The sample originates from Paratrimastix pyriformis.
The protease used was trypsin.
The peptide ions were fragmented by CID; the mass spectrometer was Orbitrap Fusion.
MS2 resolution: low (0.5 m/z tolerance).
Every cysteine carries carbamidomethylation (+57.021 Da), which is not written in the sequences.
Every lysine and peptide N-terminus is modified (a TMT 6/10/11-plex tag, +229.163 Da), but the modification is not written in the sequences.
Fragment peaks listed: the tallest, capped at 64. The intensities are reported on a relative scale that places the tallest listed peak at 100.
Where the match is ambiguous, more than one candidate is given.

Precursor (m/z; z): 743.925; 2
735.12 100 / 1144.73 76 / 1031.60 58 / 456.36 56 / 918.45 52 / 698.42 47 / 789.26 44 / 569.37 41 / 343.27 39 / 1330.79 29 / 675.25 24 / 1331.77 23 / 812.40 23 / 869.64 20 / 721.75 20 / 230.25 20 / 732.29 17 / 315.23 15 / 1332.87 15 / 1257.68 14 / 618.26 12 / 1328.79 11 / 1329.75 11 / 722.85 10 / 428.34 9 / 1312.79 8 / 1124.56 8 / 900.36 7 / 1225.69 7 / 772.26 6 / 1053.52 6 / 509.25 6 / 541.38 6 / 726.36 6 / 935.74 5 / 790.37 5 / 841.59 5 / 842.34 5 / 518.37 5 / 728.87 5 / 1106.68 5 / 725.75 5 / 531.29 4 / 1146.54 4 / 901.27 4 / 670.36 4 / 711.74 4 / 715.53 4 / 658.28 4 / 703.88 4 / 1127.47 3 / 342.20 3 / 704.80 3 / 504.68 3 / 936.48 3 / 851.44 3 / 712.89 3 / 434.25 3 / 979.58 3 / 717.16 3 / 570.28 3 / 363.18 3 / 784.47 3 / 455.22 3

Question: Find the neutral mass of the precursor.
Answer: With 1.00728 as the proton mass, (m/z − 1.00728) × 2 = 1485.835 Da.

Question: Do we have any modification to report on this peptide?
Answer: No modifications to list.

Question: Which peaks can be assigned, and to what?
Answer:
- 363.18: y3
- 434.25: y4
- 618.26: y6
- 675.25: y7
- 789.26: y8
- 918.45: y9
- 1031.60: y10
- 1144.73: y11
- 343.27: b1
- 456.36: b2
- 569.37: b3
- 698.42: b4
- 812.40: b5
- 869.64: b6
- 1053.52: b8
- 1124.56: b9
- 1225.69: b10
- 1312.79: b11
- 658.28: y7-17
- 772.26: y8-17
- 900.36: y9-18
- 1127.47: y11-17
- 851.44: b6-18
- 1106.68: b9-18
- 315.23: a1
- 428.34: a2
- 541.38: a3
- 670.36: a4
- 784.47: a5
- 841.59: a6
- 735.12: precursor-18(2+)
- 570.28: b3 13C
- 790.37: y8 13C
- 901.27: y9-18 13C

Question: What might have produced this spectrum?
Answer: LLIENGPSATSR - 99%

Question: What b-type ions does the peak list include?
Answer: b1, b2, b3, b4, b5, b6, b8, b9, b10 and b11.

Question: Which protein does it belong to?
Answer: Uncharacterized protein (PAPYR_10154, A0ABQ8U6N1), residues 117 to 128.

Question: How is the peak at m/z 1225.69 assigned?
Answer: The peak at m/z 1225.69 is b10: the first 10 residues (LLIENGPSAT), charge 1+.

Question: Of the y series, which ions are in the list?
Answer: y3, y4, y6, y7, y8, y9, y10 and y11.